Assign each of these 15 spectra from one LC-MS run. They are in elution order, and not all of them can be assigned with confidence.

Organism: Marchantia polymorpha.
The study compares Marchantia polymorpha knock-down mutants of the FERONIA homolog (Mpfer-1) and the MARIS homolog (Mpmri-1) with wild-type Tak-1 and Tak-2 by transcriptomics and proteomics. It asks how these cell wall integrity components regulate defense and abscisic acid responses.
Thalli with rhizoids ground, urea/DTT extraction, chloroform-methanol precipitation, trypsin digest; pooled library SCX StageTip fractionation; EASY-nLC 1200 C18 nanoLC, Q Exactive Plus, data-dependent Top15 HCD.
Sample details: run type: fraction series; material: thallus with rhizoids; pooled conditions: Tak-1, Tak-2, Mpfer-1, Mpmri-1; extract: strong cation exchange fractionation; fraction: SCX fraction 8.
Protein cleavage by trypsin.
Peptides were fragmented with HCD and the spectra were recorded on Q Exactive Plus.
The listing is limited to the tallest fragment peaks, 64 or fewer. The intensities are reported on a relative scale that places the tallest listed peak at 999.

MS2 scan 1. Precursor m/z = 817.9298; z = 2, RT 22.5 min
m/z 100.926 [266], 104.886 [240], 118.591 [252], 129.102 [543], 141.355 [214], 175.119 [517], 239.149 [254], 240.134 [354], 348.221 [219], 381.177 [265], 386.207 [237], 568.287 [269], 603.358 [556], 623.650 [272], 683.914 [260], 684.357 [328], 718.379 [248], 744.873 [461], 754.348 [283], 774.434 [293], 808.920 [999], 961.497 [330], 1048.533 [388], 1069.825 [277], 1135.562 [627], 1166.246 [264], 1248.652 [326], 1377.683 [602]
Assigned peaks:
  175.119 y1 +R
  603.358 y5
  718.379 y6 +D
  961.497 y9 +GSV
  1048.533 y10 +S
  1135.562 y11 +S
  568.287 y11 2+
  1248.652 y12 +L
  1377.683 y13 +E
  386.207 b3 +KQE
  744.873 y14-NH3 2+
  239.149 b2-H2O
  240.134 b2-NH3
  808.920 precursor-NH3 2+
Proposed peptide: KQELSSGSVDSNVKR as its M+1 isotope (confidence 99%)

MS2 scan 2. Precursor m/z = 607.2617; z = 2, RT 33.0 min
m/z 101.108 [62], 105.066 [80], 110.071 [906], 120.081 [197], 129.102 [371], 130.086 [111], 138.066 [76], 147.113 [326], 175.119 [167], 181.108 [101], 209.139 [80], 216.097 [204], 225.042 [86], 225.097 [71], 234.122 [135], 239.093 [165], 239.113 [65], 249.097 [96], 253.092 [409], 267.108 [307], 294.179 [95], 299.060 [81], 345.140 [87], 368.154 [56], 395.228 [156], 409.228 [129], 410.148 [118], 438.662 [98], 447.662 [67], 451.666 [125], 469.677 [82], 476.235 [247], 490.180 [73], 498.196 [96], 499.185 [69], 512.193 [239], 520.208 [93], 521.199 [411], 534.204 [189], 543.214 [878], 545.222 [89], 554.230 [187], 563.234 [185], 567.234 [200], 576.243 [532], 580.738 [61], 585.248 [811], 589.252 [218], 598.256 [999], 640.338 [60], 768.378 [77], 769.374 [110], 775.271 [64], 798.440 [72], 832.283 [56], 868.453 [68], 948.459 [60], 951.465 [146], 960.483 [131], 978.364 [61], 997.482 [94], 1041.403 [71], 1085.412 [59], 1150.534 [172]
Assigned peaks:
  147.113 y1 +K
  294.179 y2 +F
  395.228 y3 +T
  267.108 b2 +HE
  368.154 b3 +T
  410.148 b7 2+
  534.204 b9 2+ +TF
  129.102 y1-H2O
  130.086 y1-NH3
  249.097 b2-H2O
  451.666 b8-H2O 2+
  239.113 a2
  598.256 precursor-H2O 2+
  101.108 imm K
  110.071 imm H
  120.081 imm F
Proposed peptide: HETANIDTFK + a calcium ion in place of two protons (+37.947 Da) (site open) (confidence 90%)

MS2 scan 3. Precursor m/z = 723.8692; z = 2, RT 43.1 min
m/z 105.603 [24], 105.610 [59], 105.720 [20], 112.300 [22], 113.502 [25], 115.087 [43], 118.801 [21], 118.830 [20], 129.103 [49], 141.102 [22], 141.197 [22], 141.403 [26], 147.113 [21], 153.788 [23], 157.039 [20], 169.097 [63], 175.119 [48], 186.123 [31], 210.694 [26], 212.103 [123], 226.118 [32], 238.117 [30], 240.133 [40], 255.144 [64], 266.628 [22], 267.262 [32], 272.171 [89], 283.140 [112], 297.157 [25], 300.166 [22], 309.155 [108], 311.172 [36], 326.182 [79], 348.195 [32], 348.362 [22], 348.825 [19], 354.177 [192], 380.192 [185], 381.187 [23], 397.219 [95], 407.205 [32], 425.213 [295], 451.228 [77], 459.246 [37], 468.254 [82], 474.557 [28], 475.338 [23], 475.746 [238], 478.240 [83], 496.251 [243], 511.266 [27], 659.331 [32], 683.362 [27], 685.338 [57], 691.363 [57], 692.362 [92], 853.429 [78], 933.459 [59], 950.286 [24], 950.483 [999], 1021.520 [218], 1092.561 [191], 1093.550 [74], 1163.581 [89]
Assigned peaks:
  175.119 y1 +R
  459.246 y3 +HF
  685.338 y5 +PE
  853.429 y7 +PA
  950.483 y8 +P
  475.746 y8 2+
  1021.520 y9 +A
  511.266 y9 2+
  1092.561 y10 +A
  212.103 b3 +GGP
  283.140 b4 +A
  354.177 b5 +A
  425.213 b6 +A
  496.251 b7 +A
  933.459 y8-NH3
  407.205 b6-H2O
  478.240 b7-H2O
  255.144 a4
  326.182 a5
  397.219 a6
  468.254 a7
  141.102 int(PA-CO)
  169.097 int(PA)
  226.118 int(GPA)
  240.133 int(PAA)
  297.157 int(GPAA)
  311.172 int(PAAA)
Proposed peptide: GGPAAAAPPAPEHFR as its M+1 isotope (confidence 99%)

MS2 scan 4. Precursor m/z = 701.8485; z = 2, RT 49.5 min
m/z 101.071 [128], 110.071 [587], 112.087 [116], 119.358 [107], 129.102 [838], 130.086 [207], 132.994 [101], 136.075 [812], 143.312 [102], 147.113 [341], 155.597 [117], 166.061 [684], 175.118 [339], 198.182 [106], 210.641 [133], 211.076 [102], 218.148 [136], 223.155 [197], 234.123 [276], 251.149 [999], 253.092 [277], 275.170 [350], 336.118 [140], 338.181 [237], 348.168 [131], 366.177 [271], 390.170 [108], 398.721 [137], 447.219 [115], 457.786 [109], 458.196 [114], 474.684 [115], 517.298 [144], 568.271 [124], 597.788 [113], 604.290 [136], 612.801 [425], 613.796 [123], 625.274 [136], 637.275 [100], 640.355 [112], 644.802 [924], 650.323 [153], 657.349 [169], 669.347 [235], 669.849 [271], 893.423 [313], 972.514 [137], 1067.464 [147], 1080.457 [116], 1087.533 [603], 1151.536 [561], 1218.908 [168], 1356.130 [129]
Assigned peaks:
  147.113 y1 +K
  218.148 y2 +A
  275.170 y3 +G
  517.298 y5 +LE
  1151.536 y10
  644.802 y11 2+ +H
  251.149 b2 +IH
  366.177 b3 +D
  625.274 b5 +QM
  129.102 y1-H2O
  130.086 y1-NH3
  972.514 y9-CH4SO
  612.801 y11-CH4SO 2+
  348.168 b3-H2O
  223.155 a2
  338.181 a3
  669.347 precursor-CH4SO 2+
  390.170 int(M(+15.99)LE)
  101.071 imm Q
  110.071 imm H
  669.849 precursor-CH4SO 2+ isotope
Proposed peptide: IHDQMIM(+15.99)LEGAK as its M+1 isotope (confidence 95%)

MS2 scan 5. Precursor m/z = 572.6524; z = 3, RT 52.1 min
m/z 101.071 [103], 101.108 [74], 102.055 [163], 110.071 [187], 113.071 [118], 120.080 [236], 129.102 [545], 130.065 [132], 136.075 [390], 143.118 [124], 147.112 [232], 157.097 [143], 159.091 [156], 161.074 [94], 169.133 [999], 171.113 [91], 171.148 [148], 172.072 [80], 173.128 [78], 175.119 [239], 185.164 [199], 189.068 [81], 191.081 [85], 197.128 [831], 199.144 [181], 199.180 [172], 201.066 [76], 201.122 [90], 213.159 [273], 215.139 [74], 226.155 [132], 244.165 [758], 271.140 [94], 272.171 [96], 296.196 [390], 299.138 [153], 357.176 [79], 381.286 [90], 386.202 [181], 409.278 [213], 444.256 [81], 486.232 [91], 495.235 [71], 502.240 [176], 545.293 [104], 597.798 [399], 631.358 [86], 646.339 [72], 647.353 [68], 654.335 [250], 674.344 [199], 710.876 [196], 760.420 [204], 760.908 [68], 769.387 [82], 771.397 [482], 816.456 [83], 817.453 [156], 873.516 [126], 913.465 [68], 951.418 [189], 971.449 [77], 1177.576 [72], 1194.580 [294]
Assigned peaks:
  147.112 y1 +K
  244.165 y2 +P
  1194.580 y11
  597.798 y11 2+
  654.335 y12 2+ +I
  710.876 y13 2+ +L
  760.420 y14 2+ +V
  197.128 b2 +PV
  296.196 b3 +V
  409.278 b4 +L
  129.102 y1-H2O
  226.155 y2-H2O
  169.133 a2
  381.286 a4
  143.118 int(IG-CO)
  171.113 int(IG)
  171.148 int(VV-CO)
  185.164 int(VL-CO)
  199.144 int(VV)
  213.159 int(VL)
  101.071 imm Q
  101.108 imm K
  102.055 imm E
  110.071 imm H
Proposed peptide: PVVLIGGTEQQHNVPK (confidence 90%)

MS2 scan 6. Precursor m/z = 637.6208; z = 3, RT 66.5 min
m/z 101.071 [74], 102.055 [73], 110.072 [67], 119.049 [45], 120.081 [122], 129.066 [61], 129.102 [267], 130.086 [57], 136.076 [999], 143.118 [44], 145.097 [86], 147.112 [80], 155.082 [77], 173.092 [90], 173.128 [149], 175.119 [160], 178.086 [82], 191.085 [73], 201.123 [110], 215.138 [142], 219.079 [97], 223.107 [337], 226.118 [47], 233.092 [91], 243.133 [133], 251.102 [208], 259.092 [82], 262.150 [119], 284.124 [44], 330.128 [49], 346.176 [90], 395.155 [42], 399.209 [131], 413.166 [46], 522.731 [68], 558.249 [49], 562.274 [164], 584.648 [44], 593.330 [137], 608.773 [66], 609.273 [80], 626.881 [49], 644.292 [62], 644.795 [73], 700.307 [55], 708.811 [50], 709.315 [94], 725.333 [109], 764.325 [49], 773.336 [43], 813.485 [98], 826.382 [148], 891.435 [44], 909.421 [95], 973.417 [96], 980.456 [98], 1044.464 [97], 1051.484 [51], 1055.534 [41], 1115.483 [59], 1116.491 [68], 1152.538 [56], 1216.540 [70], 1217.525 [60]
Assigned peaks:
  175.119 y1 +R
  262.150 y2 +S
  399.209 y3 +H
  562.274 y4 +Y
  725.333 y5 +Y
  826.382 y6 +T
  973.417 y7 +M(+15.99)
  1044.464 y8 +A
  522.731 y8 2+
  1115.483 y9 +A
  558.249 y9 2+
  1216.540 y10 +T
  608.773 y10 2+
  644.292 y11 2+ +A
  708.811 y12 2+ +E
  773.336 y13 2+ +E
  251.102 b2 +YS
  909.421 y7-CH4SO
  980.456 y8-CH4SO
  1152.538 y10-CH4SO
  764.325 y13-H2O 2+
  233.092 b2-H2O
  346.176 b3-H2O
  223.107 a2
  145.097 int(AT-CO)
  155.082 int(AT-H2O)
  173.092 int(AT)
  173.128 int(SL-CO)
  191.085 int(AM(+15.99)-CO)
  201.123 int(SL)
  215.138 int(LE-CO)
  219.079 int(AM(+15.99))
  243.133 int(LE)
  259.092 int(EE)
  330.128 int(EEA)
  102.055 imm E
  110.072 imm H
  136.076 imm Y
  609.273 y10 2+ isotope
  644.795 y11 2+ isotope
  709.315 y12 2+ isotope
  1116.491 y9 isotope
Proposed peptide: YSLEEATAAM(+15.99)TYYHSR as its M+2 isotope (confidence 99%)

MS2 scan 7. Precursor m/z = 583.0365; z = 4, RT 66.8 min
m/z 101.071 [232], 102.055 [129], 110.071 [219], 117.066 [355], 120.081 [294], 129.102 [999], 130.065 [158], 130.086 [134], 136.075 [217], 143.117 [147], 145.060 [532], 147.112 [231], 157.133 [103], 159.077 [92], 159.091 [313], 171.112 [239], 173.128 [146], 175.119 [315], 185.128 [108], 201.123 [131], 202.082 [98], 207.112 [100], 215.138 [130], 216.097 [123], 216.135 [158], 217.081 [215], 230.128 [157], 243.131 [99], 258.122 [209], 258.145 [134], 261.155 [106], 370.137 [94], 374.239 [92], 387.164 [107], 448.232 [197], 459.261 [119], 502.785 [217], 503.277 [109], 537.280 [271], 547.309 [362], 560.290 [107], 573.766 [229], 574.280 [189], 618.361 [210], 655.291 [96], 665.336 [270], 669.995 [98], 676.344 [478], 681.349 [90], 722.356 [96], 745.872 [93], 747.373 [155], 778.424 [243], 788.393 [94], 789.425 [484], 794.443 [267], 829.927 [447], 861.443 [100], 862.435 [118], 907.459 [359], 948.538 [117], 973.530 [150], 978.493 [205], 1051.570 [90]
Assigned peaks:
  175.119 y1 +R
  448.232 y4 +MAA
  547.309 y5 +V
  676.344 y6 +E
  789.425 y7 +L
  459.261 y8 2+ +K
  502.785 y9 2+ +S
  560.290 y10 2+ +D
  681.349 y12 2+ +EL
  745.872 y13 2+ +E
  829.927 y15 2+ +PA
  747.373 y21 3+
  145.060 b2 +SG
  202.082 b3 +G
  117.066 a2
  216.097 int(GGT)
  655.291 int(PAEELD)
  101.071 imm Q
  102.055 imm E
  110.071 imm H
Proposed peptide: SGGTQTHPAEELDSKLEVMAAR as its M+2 isotope (confidence 60%); else SGGTQ(+0.98)THPAEELDSKLEVMAAR as its M+1 isotope (confidence 30%)
The extra dalton could be deamidation or an isotope peak.

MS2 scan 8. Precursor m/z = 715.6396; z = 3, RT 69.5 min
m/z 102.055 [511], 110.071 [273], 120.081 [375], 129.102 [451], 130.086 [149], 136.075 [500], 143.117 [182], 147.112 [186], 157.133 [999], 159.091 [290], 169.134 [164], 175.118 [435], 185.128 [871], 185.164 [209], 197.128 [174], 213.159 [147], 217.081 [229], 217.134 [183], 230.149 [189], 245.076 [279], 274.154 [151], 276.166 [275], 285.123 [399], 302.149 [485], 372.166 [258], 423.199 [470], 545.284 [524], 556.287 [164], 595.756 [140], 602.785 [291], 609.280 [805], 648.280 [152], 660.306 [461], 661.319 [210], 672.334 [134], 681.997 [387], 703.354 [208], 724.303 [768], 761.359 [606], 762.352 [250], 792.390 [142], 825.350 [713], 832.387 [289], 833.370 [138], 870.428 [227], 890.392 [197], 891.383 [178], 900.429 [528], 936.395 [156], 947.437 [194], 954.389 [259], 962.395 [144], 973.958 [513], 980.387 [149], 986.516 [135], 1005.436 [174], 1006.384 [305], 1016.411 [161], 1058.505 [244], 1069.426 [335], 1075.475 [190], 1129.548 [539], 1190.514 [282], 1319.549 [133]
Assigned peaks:
  175.118 y1 +R
  276.166 y2 +T
  423.199 y3 +M(+15.99)
  609.280 y4 +W
  724.303 y5 +D
  825.350 y6 +T
  954.389 y7 +E
  1069.426 y8 +D
  980.387 y15 2+
  185.128 b2 +LA
  556.287 b5 +AYH
  703.354 b6 +F
  832.387 b7 +E
  1075.475 b9 +NE
  1190.514 b10 +D
  595.756 b10 2+
  1319.549 b11 +E
  545.284 y4-CH4SO
  660.306 y5-CH4SO
  761.359 y6-CH4SO
  890.392 y7-CH4SO
  936.395 y7-H2O
  157.133 a2
  217.081 int(TD)
  245.076 int(ED)
  372.166 int(AYH)
  102.055 imm E
  110.071 imm H
  120.081 imm F
  136.075 imm Y
  159.091 imm W
Proposed peptide: LAAYHFENEDETDWM(+15.99)TR as its M+1 isotope (confidence 90%); else LAAYHFENEDETDW(+15.99)MTR as its M+1 isotope (confidence 10%)
Positional isomers that this scan does not fully resolve.

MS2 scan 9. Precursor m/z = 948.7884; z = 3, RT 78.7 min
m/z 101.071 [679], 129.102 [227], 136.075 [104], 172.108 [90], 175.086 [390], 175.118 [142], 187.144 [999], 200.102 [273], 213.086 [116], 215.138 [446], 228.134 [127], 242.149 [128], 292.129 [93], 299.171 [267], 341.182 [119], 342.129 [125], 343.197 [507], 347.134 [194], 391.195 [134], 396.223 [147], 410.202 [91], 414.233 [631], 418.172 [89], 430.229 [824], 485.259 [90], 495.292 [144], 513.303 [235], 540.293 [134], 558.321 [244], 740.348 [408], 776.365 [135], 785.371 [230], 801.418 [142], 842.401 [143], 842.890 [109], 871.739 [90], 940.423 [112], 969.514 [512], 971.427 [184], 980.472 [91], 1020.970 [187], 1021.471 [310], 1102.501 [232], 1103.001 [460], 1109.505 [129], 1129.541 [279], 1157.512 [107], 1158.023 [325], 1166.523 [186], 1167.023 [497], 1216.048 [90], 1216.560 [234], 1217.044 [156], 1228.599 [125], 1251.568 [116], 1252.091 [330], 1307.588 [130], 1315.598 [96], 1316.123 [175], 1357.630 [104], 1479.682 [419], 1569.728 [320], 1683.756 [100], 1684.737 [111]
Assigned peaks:
  430.229 y4
  558.321 y5 +K
  801.418 y7 +GW
  969.514 y9 +PA
  485.259 y9 2+
  1129.541 y10 +C(+57.02)
  1228.599 y11 +V
  1357.630 y12 +E
  1569.728 y14 +PD
  785.371 y14 2+
  1684.737 y15 +N(+0.98)
  842.890 y15 2+
  971.427 y17 2+ +QE
  1020.970 y18 2+ +V
  1102.501 y19 2+ +Y
  1166.523 y20 2+ +Q
  1216.048 y21 2+ +V
  1251.568 y22 2+ +A
  1315.598 y23 2+ +Q
  215.138 b2 +TL
  343.197 b3 +Q
  414.233 b4 +A
  513.303 b5 +V
  129.102 y1-H2O
  776.365 y14-H2O 2+
  1157.512 y20-H2O 2+
  1158.023 y20-NH3 2+
  396.223 b4-H2O
  495.292 b5-H2O
  187.144 a2
  172.108 int(QA-CO)
  200.102 int(QA)
  213.086 int(N(+0.98)P)
  228.134 int(VQ)
  242.149 int(LQ)
  292.129 int(QY)
  299.171 int(QAV)
  342.129 int(EN(+0.98)P)
  391.195 int(VQY)
  540.293 int(PAGWK)
  101.071 imm Q
  136.075 imm Y
  1021.471 y18 2+ isotope
  1103.001 y19 2+ isotope
  1167.023 y20 2+ isotope
  1216.560 y21 2+ isotope
Proposed peptide: TLQAVQYVQEN(+0.98)PDEVC(+57.02)PAGWKPGEK (confidence 65%); else TLQAVQYVQ(+0.98)ENPDEVC(+57.02)PAGWKPGEK (confidence 30%)
Positional isomers that this scan does not fully resolve.

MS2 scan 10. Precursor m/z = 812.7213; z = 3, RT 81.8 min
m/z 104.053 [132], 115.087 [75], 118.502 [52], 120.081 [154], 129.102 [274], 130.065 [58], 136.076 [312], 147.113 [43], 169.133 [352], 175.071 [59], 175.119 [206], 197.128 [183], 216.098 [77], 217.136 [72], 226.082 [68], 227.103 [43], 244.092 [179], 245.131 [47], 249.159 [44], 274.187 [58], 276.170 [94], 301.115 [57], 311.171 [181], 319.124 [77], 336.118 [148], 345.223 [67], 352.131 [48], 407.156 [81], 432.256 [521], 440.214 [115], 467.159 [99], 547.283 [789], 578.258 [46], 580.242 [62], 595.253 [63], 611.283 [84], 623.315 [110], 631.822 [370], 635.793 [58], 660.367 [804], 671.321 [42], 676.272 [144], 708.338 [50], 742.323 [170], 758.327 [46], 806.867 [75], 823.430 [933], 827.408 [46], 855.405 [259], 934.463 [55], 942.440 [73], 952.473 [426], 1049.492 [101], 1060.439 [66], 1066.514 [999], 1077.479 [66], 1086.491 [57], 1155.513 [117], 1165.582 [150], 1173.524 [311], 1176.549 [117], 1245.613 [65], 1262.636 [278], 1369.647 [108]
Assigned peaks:
  175.119 y1 +R
  274.187 y2 +V
  345.223 y3 +A
  432.256 y4 +S
  547.283 y5 +D
  660.367 y6 +I
  823.430 y7 +Y
  952.473 y8 +E
  1066.514 y9 +N
  1165.582 y10 +V
  1262.636 y11 +P
  631.822 y11 2+
  276.170 b2 +FK
  611.283 b5 +DGY
  742.323 b6 +M
  855.405 b7 +I
  942.440 b8 +S
  1086.491 b10 +SG
  1173.524 b11 +S
  635.793 b12 2+ +P
  1369.647 b13 +V
  806.867 b15 2+ +NE
  934.463 y8-H2O
  1049.492 y9-NH3
  1245.613 y11-NH3
  623.315 y11-NH3 2+
  216.098 b4-NH3 2+
  1155.513 b11-H2O
  578.258 b11-H2O 2+
  827.408 a7
  169.133 int(PV-CO)
  175.071 int(SS)
  197.128 int(PV)
  217.136 int(MI-CO)
  226.082 int(NE-H2O)
  244.092 int(NE)
  245.131 int(MI)
  311.171 int(PVN)
  319.124 int(SSGS)
  336.118 int(DGY)
  352.131 int(GYM)
  407.156 int(NEY)
  440.214 int(PVNE)
  467.159 int(DGYM)
  104.053 imm M
  120.081 imm F
  136.076 imm Y
Proposed peptide: FKDGYMISSGSPVNEYIDSAVR as its M+1 isotope (confidence 99%)

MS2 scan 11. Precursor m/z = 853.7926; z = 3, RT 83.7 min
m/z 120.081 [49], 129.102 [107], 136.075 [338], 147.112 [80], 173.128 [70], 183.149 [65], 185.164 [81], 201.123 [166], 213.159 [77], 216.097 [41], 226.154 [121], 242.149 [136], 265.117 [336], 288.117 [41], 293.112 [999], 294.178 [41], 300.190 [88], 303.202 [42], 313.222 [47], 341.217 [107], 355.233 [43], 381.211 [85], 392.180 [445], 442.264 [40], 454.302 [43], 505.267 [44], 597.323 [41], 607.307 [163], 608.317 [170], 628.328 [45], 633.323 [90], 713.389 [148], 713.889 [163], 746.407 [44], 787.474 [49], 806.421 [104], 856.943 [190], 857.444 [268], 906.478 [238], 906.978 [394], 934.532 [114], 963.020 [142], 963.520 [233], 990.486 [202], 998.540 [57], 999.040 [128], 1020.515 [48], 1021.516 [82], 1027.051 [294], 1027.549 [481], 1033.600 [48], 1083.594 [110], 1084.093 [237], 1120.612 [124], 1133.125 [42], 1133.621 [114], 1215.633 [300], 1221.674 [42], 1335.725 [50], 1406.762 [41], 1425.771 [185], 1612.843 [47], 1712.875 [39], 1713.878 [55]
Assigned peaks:
  147.112 y1 +K
  294.178 y2 +F
  381.211 y3 +S
  607.307 y5 +PE
  990.486 y9
  1215.633 y11 +PK
  608.317 y11 2+
  1425.771 y13 +PI
  713.389 y13 2+
  806.421 y15 2+ +GE
  1712.875 y16 +T
  856.943 y16 2+
  906.478 y17 2+ +V
  963.020 y18 2+ +I
  998.540 y19 2+ +A
  1027.051 y20 2+ +G
  1083.594 y21 2+ +L
  1133.125 y22 2+ +V
  293.112 b2 +YE
  392.180 b3 +V
  505.267 b4 +L
  633.323 b6 +GA
  746.407 b7 +I
  129.102 y1-H2O
  265.117 a2
  173.128 int(VT-CO)
  185.164 int(VL-CO)
  201.123 int(VT)
  213.159 int(VL)
  216.097 int(NT)
  226.154 int(PK)
  242.149 int(LGA)
  288.117 int(TGE)
  341.217 int(VLGA)
  355.233 int(LGAI)
  120.081 imm F
  136.075 imm Y
  713.889 y13 2+ isotope
  857.444 y16 2+ isotope
  906.978 y17 2+ isotope
  963.520 y18 2+ isotope
  999.040 y19 2+ isotope
  1027.549 y20 2+ isotope
  1084.093 y21 2+ isotope
  1133.621 y22 2+ isotope
  1713.878 y16 isotope
Proposed peptide: YEVLGAIVTGEPIPKPNTAPESFK as its M+2 isotope (confidence 99%)

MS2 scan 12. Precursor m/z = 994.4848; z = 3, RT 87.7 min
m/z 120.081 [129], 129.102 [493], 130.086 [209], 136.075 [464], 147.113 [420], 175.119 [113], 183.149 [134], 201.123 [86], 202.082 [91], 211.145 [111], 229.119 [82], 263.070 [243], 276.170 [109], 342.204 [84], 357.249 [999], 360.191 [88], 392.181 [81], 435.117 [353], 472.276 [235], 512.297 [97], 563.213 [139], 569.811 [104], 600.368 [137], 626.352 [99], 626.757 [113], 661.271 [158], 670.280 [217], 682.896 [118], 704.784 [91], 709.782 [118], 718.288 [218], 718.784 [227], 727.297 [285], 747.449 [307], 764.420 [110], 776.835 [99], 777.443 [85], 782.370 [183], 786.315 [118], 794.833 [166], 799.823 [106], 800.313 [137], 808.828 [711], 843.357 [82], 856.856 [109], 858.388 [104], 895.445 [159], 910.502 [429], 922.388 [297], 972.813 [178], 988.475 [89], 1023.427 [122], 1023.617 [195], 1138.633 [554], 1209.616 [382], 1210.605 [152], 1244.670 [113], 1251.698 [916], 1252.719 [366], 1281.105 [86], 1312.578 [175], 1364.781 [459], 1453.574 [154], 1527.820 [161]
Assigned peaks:
  147.113 y1 +K
  357.249 y3 +PI
  472.276 y4 +D
  600.368 y5 +K
  910.502 y7 +YF
  512.297 y8 2+ +L
  569.811 y9 2+ +D
  1251.698 y10 +I
  626.352 y10 2+
  1364.781 y11 +I
  682.896 y11 2+
  764.420 y12 2+ +Y
  1209.616 y20 2+
  263.070 b2 +M(+15.99)D
  435.117 b4 +GD
  563.213 b5 +K
  922.388 b8 +PYV
  626.757 b11 2+ +TDN
  670.280 b12 2+ +S
  1453.574 b13 +N
  727.297 b13 2+
  808.828 b14 2+ +Y
  129.102 y1-H2O
  130.086 y1-NH3
  661.271 b12-H2O 2+
  718.288 b13-H2O 2+
  718.784 b13-NH3 2+
  799.823 b14-H2O 2+
  800.313 b14-NH3 2+
  856.856 b15-NH3 2+
  972.813 precursor-CH4SO 3+
  988.475 precursor-NH3 3+
  183.149 int(PI-CO)
  201.123 int(VT)
  202.082 int(NS)
  211.145 int(PI)
  229.119 int(ID)
  276.170 int(FK)
  342.204 int(IID)
  360.191 int(PYV)
  392.181 int(DLY)
  120.081 imm F
  136.075 imm Y
Proposed peptide: M(+15.99)DGDKPYVTDNSNYIIDLYFKDPIK as its M+1 isotope (confidence 99%)

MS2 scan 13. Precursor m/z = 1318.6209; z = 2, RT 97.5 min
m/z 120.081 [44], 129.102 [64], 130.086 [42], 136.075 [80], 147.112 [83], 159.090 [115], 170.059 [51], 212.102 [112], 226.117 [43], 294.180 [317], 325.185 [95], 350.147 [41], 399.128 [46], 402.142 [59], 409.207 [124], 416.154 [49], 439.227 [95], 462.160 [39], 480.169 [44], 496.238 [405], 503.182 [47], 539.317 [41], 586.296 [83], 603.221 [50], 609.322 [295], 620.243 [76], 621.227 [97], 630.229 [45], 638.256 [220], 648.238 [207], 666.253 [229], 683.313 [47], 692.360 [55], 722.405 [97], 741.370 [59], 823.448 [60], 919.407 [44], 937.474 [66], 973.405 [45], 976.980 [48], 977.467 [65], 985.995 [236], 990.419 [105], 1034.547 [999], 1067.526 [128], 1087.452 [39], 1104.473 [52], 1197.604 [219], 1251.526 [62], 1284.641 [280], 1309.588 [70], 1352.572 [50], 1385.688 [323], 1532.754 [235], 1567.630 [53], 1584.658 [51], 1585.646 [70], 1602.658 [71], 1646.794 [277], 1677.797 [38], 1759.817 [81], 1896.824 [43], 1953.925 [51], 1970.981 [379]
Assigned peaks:
  147.112 y1 +K
  294.180 y2 +F
  409.207 y3 +D
  496.238 y4 +S
  609.322 y5 +L
  722.405 y6 +L
  823.448 y7 +T
  1034.547 y9 +PN
  1197.604 y10 +Y
  1284.641 y11 +S
  1385.688 y12 +T
  1532.754 y13 +F
  1646.794 y14 +N
  937.474 y16 2+ +NL
  1970.981 y17 +P
  985.995 y17 2+
  1067.526 y18 2+ +Y
  416.154 b4
  503.182 b5 +S
  666.253 b6 +Y
  990.419 b9 +PNL
  1104.473 b10 +N
  1251.526 b11 +F
  1352.572 b12 +T
  1602.658 b14 +SY
  129.102 y1-H2O
  130.086 y1-NH3
  1953.925 y17-NH3
  976.980 y17-H2O 2+
  977.467 y17-NH3 2+
  399.128 b4-NH3
  648.238 b6-H2O
  973.405 b9-NH3
  1087.452 b10-NH3
  1584.658 b14-H2O
  1585.646 b14-NH3
  1896.824 b17-H2O
  638.256 a6
  1309.588 precursor-H2O 2+
  212.102 int(PN)
  325.185 int(PNL)
  439.227 int(PNLN)
  539.317 int(PNTLL)
  586.296 int(PNLNF)
  120.081 imm F
  136.075 imm Y
  159.090 imm W
Proposed peptide: WGN(+0.98)GSYPNLNFTSYPNTLLSDFK (confidence 90%)

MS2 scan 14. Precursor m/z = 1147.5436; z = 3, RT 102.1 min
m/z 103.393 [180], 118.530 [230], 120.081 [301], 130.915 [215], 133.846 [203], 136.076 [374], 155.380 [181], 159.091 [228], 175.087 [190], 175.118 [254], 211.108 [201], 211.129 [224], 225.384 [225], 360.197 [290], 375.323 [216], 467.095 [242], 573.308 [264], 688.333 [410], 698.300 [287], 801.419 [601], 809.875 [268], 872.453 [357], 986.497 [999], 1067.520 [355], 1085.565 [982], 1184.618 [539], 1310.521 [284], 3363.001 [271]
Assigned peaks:
  175.118 y1 +R
  360.197 y3 +NA
  573.308 y5 +NV
  688.333 y6 +D
  801.419 y7 +L
  872.453 y8 +A
  986.497 y9 +N
  1085.565 y10 +V
  120.081 imm F
  159.091 imm W
Proposed peptide: VSSETETVFDDQFWEN(+0.98)LDLVVNALDNVNAR (confidence 70%); else VSSETETVFDDQ(+0.98)FWENLDLVVNALDNVNAR (confidence 10%); else VSSETETVFDDQFWENLDLVVNALDNVNAR as its M+1 isotope (confidence 10%)
The extra dalton could be deamidation or an isotope peak.

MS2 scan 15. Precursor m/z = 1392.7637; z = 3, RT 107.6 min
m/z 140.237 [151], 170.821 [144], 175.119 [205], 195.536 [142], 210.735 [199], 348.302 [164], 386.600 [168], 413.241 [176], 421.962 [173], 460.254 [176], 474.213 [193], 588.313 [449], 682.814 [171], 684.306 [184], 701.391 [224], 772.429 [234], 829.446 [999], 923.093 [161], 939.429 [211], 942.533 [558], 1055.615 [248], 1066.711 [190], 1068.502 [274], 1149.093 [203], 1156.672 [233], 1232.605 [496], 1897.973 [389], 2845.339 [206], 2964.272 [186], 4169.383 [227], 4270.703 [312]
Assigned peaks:
  175.119 y1 +R
  460.254 y4 +LGD
  588.313 y6 +GA
  701.391 y7 +I
  772.429 y8 +A
  829.446 y9 +G
  942.533 y10 +L
  1055.615 y11 +L
  1156.672 y12 +T
  1232.605 b12
Proposed peptide: GTLAQFDVETGIPLNETEPLLLFFILFTLLGAIGALGDR as its M+1 isotope (confidence 85%)